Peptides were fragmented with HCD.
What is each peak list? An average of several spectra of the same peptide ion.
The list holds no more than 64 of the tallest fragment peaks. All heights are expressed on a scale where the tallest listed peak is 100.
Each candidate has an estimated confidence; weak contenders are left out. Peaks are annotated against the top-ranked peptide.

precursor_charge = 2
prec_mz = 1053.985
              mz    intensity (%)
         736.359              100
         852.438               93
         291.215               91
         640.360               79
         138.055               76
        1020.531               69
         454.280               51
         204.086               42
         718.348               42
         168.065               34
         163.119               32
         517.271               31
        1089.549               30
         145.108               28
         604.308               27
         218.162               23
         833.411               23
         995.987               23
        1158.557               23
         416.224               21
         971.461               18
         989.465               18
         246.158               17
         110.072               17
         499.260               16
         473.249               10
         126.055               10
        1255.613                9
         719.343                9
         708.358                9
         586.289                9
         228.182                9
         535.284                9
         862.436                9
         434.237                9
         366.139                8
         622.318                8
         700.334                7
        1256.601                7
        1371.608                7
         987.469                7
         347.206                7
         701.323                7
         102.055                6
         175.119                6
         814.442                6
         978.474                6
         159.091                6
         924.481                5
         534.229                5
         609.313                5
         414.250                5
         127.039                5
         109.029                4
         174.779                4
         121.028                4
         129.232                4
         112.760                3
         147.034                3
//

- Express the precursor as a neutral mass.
  It comes to 2105.955 Da, via (m/z − 1.00728) × 2.

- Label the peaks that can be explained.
  291.215 -> y1 +K[+144.1021], 454.280 -> y2 +Y, 640.360 -> y3 +W, 852.438 -> y5 +PD, 1020.531 -> y7 +PA, 1371.608 -> y10 +PSS[+79.9663], 246.158 -> b1 +[+144.1021]-T, 347.206 -> b2 +T, 434.237 -> b3 +S, 535.284 -> b4 +T, 622.318 -> b5 +S, 736.359 -> b6 +N, 833.411 -> b7 +P, 1089.549 -> y8-98, 416.224 -> b3-18, 517.271 -> b4-18, 604.308 -> b5-18, 718.348 -> b6-18, 719.343 -> b6-17, 989.465 -> b9-98, 218.162 -> a1, 708.358 -> a6, 159.091 -> Imm-W, 145.108 -> cleaved tag

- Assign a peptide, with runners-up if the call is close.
  [+144.1021]-TTSTSNPSS[+79.9663]PAPDWYK[+144.1021] (good)

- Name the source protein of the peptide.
  Transcriptional regulator ATRX (Atrx, Q61687), residues 1971 to 1986.

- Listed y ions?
  y1, y2, y3, y5, y7 and y10.

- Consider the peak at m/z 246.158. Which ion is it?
  m/z 246.158 is identified as b1, representing the first residue (T), charge 1+.